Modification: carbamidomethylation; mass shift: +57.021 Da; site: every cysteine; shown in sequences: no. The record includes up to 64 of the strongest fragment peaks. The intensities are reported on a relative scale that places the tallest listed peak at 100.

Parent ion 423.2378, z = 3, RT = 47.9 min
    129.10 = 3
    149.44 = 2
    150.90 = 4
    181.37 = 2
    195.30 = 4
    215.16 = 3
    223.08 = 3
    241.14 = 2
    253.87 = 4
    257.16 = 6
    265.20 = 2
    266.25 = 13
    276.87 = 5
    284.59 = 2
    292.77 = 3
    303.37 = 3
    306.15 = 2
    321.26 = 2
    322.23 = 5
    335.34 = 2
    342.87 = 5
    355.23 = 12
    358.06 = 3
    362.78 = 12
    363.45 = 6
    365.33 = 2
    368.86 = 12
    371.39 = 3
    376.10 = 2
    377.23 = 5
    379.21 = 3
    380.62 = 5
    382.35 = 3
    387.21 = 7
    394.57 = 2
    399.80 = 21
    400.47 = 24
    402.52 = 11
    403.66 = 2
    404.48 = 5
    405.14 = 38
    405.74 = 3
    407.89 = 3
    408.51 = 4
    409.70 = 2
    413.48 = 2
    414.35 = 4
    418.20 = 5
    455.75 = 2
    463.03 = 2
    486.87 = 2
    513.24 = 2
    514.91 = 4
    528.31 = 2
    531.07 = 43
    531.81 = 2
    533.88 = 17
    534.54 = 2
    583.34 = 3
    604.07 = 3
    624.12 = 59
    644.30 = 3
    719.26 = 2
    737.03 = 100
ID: LM[Oxidation]FTDILGTIK
Conf.: 0.90
PTMs: oxidation on M2
Elemental formula: C58H98N12O17S
Precursor mass error: +1.7 ppm
Intensity explained: 44%
Cleavages seen: 3 of 10
Precursor neutral mass: 1266.692 Da
Residues the ladder does not order: L1-D5, G8-K11
Labelled peaks: 737.03 b6 | 624.12 b5 | 531.07 y5 | 266.25 y5²⁺ | 368.86 b6²⁺ | 418.20 y4 | 644.30 y6

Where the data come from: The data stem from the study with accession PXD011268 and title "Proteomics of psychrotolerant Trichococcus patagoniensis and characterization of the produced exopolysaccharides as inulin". Material from Trichococcus patagoniensis was analysed. Recorded for this sample: strain: DSM 18806T; material: cells; treatment: growth at 30 °C; extract: French press lysate, in-gel tryptic digest; fraction: gel slice b. Proteolysis was carried out with trypsin. Fragmentation: CID; instrument: LTQ Orbitrap. Fragments were measured at unit resolution, so match them within 0.5 m/z.